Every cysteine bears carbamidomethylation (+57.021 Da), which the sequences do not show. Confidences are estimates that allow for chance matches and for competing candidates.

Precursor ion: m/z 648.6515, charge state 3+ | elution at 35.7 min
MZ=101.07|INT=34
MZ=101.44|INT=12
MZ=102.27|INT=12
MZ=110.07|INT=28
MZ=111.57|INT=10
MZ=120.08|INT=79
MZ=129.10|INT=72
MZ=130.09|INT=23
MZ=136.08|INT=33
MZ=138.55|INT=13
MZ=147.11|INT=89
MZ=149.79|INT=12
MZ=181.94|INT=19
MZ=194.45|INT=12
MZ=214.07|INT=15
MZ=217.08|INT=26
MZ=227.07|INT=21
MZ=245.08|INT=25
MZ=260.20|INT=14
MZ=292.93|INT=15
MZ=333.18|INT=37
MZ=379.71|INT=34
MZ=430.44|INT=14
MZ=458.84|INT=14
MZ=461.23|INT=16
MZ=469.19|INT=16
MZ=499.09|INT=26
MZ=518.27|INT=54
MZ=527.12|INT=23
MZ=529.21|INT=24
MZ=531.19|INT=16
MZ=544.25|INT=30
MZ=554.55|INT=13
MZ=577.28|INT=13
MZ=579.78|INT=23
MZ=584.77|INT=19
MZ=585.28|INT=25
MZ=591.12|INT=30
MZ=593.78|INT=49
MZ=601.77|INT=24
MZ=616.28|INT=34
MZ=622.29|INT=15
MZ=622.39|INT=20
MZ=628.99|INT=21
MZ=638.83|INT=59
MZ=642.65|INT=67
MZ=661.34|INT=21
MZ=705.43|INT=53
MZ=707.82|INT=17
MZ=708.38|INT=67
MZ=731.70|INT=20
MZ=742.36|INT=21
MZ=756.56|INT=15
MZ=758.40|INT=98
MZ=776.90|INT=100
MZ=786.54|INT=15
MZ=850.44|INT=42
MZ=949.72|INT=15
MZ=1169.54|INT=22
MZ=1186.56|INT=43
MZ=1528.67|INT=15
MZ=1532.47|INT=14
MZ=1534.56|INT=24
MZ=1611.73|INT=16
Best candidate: (+42.01)-DSFHSLRDSVPSLQGEK
Posterior probability: 99%
Modified residues: acetylation on the N-terminus; Elemental formula: C83H130N24O30; Monoisotopic mass: 1942.9385 Da; Intensity explained: 60%; Backbone bonds with an ion: 9 of 16; Protein: Protein max (MAX, P61244); Observed mass: 1942.933 Da
Fragment ions:
m/z 147.11: y1
m/z 333.18: y3
m/z 461.23: y4
m/z 661.34: y6
m/z 758.40: y7
m/z 379.71: y7 2+
m/z 708.38: y13 2+
m/z 776.90: y14 2+
m/z 518.27: y14 3+
m/z 850.44: y15 2+
m/z 245.08: b2
m/z 529.21: b4
m/z 544.25: b9 2+
m/z 1186.56: b10
m/z 593.78: b10 2+
m/z 742.36: b13 2+
m/z 129.10: y1-H2O
m/z 130.09: y1-NH3
m/z 227.07: b2-H2O
m/z 1169.54: b10-NH3
m/z 584.77: b10-H2O 2+
m/z 217.08: a2
m/z 642.65: p-H2O 3+
m/z 101.07: imm. Q
m/z 110.07: imm. H
m/z 120.08: imm. F

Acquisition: The sample material stems from Homo sapiens. Protease used: trypsin. Ions fragmented via HCD.